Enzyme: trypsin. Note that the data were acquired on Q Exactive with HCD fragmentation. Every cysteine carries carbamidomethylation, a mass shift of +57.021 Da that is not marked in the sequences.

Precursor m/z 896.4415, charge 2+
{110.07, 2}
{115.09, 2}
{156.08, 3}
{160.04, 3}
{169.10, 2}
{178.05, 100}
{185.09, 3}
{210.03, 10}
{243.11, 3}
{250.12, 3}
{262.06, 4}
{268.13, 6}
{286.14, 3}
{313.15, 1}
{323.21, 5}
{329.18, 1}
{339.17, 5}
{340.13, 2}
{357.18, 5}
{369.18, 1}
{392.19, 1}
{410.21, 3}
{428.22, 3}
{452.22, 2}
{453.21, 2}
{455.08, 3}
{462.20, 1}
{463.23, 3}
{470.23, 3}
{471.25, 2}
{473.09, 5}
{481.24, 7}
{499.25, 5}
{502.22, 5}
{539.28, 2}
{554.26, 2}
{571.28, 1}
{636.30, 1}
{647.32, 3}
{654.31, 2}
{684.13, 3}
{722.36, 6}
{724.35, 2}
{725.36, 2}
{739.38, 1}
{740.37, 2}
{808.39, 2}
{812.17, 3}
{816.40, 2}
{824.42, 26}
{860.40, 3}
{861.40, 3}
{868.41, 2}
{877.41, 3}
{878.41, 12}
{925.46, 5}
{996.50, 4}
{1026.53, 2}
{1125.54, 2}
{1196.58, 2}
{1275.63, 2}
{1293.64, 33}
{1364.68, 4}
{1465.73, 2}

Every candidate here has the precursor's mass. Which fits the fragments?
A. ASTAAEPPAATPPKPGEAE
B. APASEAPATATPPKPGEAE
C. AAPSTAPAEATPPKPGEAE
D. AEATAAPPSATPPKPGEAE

Option C. Number of matched b and y ions: 5 for A, 7 for B, 13 for C and 5 for D.

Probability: 0.99
Annotation: 115.09 (a2); 268.13 (internal-PST-H2O); 286.14 (internal-PST); 323.21 (internal-PPK); 357.18 (internal-APST); 369.18 (internal-APAE); 410.21 (b5-H2O); 428.22 (b5); 463.23 (y9 2+); 481.24 (b6-H2O); 499.25 (b6); 502.22 (y5); 554.26 (y11-H2O 2+); 647.32 (y13 2+); 724.35 (y15-H2O 2+); 816.40 (y17-H2O 2+); 824.42 (y8); 925.46 (y9); 996.50 (y10); 1125.54 (y11); 1196.58 (y12); 1275.63 (y13-H2O); 1293.64 (y13); 1364.68 (y14); 1465.73 (y15)